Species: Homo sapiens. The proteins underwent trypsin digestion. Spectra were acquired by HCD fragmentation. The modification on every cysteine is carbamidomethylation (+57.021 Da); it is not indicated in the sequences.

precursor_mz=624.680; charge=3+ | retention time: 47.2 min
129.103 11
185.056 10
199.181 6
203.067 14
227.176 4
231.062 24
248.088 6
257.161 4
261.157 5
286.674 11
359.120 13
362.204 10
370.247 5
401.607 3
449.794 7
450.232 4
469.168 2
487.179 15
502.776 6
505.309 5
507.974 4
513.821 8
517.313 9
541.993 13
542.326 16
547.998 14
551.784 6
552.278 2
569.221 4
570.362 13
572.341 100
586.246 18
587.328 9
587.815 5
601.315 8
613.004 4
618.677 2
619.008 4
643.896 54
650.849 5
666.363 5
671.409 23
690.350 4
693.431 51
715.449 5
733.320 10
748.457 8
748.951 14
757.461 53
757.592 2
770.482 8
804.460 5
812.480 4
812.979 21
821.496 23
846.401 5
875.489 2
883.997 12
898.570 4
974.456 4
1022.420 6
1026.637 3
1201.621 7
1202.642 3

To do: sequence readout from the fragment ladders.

For the precursor at m/z 624.680 in charge state 3+, the neutral mass is 1871.018 Da.

We read the y series from the C-terminus, starting from water plus a proton (19.018):
y2 261.157: +242.139 = possibly E + L/I, or K + N (order not shown)
y3 362.204: +101.047 = T
y5 572.341: +210.137 = possibly L/I + P (order not shown)
y6 671.409: +99.068 = V
y7 770.482: +99.073 = V
y8 898.570: +128.088 = K
y9 1026.637: +128.067 = Q
The last y ion falls 845.39 short of MH+, which corresponds to an unassigned stretch

b-ion series, N-terminus onward, starting at 1.007 (a proton):
b2 231.062: +230.055 = possibly D + D
b3 359.120: +128.058 = Q
b4 487.179: +128.059 = Q
b5 586.246: +99.067 = V
b6 733.320: +147.074 = F
b7 846.401: +113.081 = L/I
b8 974.456: +128.055 = Q
b10 1201.621: +227.165 = possibly K + V (order not shown)

That gives <230.055>QQVFLQKVV<210.137>T<242.139>; these steps do not settle the rest. I and L are not distinguished.

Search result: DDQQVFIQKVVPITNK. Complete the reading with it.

The gap of 230.055 is DD, calculated 230.054.
The gap of 210.137 is PI, calculated 210.137.
The gap of 242.139 is NK, calculated 242.138.
Peptide mass: 1871.015 Da (calculated).

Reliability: 99%
Fragment matches: 129.103 is y1-H2O, 203.067 is a2, 231.062 is b2, 257.161 is int(QK), 261.157 is y2, 286.674 is y5 2+, 359.120 is b3, 362.204 is y3, 370.247 is int(IQK), 449.794 is y8 2+, 469.168 is b4-H2O, 487.179 is b4, 505.309 is y9-NH3 2+, 513.821 is y9 2+, 517.313 is int(FIQK), 547.998 is y14 3+, 551.784 is b9 2+, 569.221 is b5-NH3, 570.362 is y10 2+, 572.341 is y5, 586.246 is b5, 601.315 is b10 2+, 618.677 is precursor-H2O 3+, 619.008 is precursor-NH3 3+, 643.896 is y11 2+, 650.849 is b11 2+, 671.409 is y6, 693.431 is y12 2+, 733.320 is b6, 748.457 is y13-H2O 2+, 748.951 is y13-NH3 2+, 757.461 is y13 2+, 770.482 is y7, 812.480 is y14-H2O 2+, 812.979 is y14-NH3 2+, 821.496 is y14 2+, 846.401 is b7, 898.570 is y8, 974.456 is b8, 1026.637 is y9, 1201.621 is b10